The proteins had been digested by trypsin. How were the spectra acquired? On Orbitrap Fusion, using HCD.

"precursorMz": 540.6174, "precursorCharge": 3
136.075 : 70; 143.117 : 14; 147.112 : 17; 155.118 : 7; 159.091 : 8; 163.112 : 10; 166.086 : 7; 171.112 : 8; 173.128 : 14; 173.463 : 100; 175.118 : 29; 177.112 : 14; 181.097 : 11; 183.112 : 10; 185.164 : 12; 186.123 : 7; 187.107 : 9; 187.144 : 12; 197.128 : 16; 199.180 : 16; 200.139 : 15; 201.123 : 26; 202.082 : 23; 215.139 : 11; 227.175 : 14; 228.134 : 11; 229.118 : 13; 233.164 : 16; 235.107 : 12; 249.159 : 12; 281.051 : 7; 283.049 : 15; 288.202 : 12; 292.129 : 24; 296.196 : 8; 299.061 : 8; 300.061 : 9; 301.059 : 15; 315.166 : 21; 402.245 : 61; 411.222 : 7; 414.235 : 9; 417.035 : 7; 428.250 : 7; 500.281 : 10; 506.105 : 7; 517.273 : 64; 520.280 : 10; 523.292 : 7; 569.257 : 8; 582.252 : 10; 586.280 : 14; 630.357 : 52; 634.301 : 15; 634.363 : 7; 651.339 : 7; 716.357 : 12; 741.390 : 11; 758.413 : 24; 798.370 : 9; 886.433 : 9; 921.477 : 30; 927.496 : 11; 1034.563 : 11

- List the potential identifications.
  #1 GDVSNIIYQIDGGLR (near certain, 99%)

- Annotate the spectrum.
  - 136.075: Imm-Y
- 175.118: y1
- 228.134: internal GGL
- 288.202: y2
- 315.166: internal SNI
- 402.245: y4
- 414.235: internal VSNI
- 428.250: internal SNII
- 517.273: y5
- 569.257: b6-NH3
- 586.280: b6
- 630.357: y6
- 741.390: y7-NH3
- 758.413: y7
- 921.477: y8
- 1034.563: y9